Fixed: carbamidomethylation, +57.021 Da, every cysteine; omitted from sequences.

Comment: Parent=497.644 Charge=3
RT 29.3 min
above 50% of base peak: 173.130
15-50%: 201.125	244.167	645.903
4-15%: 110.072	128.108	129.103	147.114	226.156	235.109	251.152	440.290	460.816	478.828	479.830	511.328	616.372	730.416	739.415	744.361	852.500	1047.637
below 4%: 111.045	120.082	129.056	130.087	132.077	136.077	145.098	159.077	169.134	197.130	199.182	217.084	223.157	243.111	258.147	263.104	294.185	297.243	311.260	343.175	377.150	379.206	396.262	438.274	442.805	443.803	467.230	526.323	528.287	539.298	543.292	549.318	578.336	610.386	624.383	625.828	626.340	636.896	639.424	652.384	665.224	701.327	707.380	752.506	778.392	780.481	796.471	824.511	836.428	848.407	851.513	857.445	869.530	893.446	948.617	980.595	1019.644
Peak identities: 173.130 -> a2, 645.903 -> y12++, 244.167 -> y2, 201.125 -> b2, 129.103 -> y1-H2O, 852.500 -> b8, 226.156 -> y2-H2O, 511.328 -> y5, 147.114 -> y1, 440.290 -> y4, 739.415 -> b7, 639.424 -> y6, 396.262 -> internal KAPV, 343.175 -> internal GER, 624.383 -> b12++, 130.087 -> y1-NH3, 294.185 -> internal PVP, 636.896 -> y12-H2O++, 169.134 -> internal PV-CO, 197.130 -> internal PV, 543.292 -> b5, 752.506 -> y7, 258.147 -> b3, 526.323 -> b10++, 980.595 -> b9
Suggested sequence: SIGERPVLKAPVPK - 99%
Chemical formula: C68H119N19O18 | Protein match: Protein FAM3B (FAM3B, P58499) | Protein positions: 46-59 | Observed mass: 1489.910 Da | Residues the ladder does not order: S1-I2, E4-R5, P6-V7, P11-V12

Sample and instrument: This sample is of Homo sapiens origin. Enzyme: trypsin. MS2 fragmentation method: HCD.